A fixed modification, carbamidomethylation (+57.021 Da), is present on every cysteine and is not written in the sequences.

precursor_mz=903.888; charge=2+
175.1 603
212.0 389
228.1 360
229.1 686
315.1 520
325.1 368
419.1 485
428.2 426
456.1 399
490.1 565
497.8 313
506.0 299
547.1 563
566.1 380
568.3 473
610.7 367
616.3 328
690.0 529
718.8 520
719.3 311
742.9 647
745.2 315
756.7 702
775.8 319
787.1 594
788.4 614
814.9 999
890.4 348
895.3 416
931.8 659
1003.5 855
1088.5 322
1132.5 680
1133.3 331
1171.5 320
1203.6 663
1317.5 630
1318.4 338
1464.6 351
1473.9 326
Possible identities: {"NNNFNAENTTYSFDR": "99%"}
Modifications: none
Formula: C76H107N23O29
Share of listed intensity explained: 41%
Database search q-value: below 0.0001
Precursor neutral mass: 1805.761 Da
Order taken from the database: N8-T9, T10-D14
Fragment assignments: {"y1+": 175.1, "b2-NH3+": 212.0, "b2+": 229.1, "a3+": 315.1, "b3-H2O+": 325.1, "b4+": 490.1, "y6+": 788.4, "precursor-H2O++": 895.3, "y8+": 1003.5, "y9+": 1132.5, "y9+ iso1": 1133.3, "y10+": 1203.6, "y11+": 1317.5, "y11+ iso1": 1318.4, "y12+": 1464.6}

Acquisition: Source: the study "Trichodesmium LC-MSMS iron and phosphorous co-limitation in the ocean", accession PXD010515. Taxon: Trichodesmium erythraeum IMS101. The sample: strain: IMS101. Digestion protease: trypsin. Source instrument: Orbitrap Fusion. Low-resolution MS/MS; allow 0.5 m/z on fragment masses.